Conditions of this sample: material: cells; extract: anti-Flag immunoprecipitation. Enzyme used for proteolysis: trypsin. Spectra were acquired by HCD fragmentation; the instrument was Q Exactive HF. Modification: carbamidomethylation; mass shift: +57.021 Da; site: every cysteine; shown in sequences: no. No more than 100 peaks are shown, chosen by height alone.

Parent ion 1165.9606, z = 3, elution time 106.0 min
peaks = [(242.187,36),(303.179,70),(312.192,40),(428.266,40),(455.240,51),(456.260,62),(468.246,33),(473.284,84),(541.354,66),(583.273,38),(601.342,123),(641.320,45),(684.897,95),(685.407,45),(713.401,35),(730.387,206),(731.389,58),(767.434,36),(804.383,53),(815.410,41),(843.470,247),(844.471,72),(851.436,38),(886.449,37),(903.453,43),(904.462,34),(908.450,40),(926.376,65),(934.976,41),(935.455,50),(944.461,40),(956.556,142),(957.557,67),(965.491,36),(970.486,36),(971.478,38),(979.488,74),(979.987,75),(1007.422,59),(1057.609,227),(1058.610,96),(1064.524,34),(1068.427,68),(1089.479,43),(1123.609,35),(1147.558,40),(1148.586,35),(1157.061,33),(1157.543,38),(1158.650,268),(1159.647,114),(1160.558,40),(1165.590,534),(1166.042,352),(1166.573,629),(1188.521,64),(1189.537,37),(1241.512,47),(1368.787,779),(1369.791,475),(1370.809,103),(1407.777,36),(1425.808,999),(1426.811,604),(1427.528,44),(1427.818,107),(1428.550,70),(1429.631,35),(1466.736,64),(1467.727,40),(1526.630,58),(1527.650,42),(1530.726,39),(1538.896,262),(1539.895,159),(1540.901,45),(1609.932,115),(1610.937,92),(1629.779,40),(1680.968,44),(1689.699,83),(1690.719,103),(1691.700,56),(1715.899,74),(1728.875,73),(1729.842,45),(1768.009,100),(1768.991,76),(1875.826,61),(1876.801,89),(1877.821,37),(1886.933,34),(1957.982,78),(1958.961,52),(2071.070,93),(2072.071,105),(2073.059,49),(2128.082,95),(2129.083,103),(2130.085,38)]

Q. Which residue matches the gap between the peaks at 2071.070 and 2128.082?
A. The two peaks differ by 57.012; this matches glycine (G), residue mass 57.021.

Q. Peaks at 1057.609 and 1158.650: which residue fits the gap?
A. Gap: 101.041 | Match: threonine (T) | Residue mass: 101.048

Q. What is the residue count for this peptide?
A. The peptide is 33 residues long.

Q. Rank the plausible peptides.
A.
1. LKLWPELQDNGGDYVSAALGPLTTLLEQGLGAR | firm, 99%

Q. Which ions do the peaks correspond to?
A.
ion	m/z
y14	1425.808
y13	1368.787
y14 13C	1426.811
y13 13C	1369.791
y11	1158.650
y15	1538.896
y8	843.470
y10	1057.609
y7	730.387
y15 13C	1539.895
y9	956.556
y6	601.342
y16	1609.932
y11 13C	1159.647
y14 13C2	1427.818
b19 13C	2072.071
b20 13C	2129.083
y18	1768.009
y10 13C	1058.610
b20	2128.082
y13++	684.897
b19	2071.070
y16 13C	1610.937
y5	473.284
b18	1957.982
b18++ 13C	979.987
b18++	979.488
b15	1728.875
y8 13C	844.471
y3	303.179
y9 13C	957.557
b4	541.354
b13	1466.736
y5-NH3	456.260
y7 13C	731.389
b17-NH3++	935.455
b19 13C2	2073.059
y15 13C2	1540.901
y17	1680.968
b14++	815.410
b17-H2O++	934.976
b16++	908.450
b14	1629.779
int(PLT)	312.192
b13 13C	1467.727
int(KLW)	428.266
int(PELQD)	583.273
b20 13C2	2130.085
b18-H2O++	970.486
b2	242.187
y14++	713.401
b9	1123.609
b17	1886.933
int(PELQ)	468.246

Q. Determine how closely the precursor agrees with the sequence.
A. Calculation gives m/z 1165.9543, hence an error of +5.4 ppm.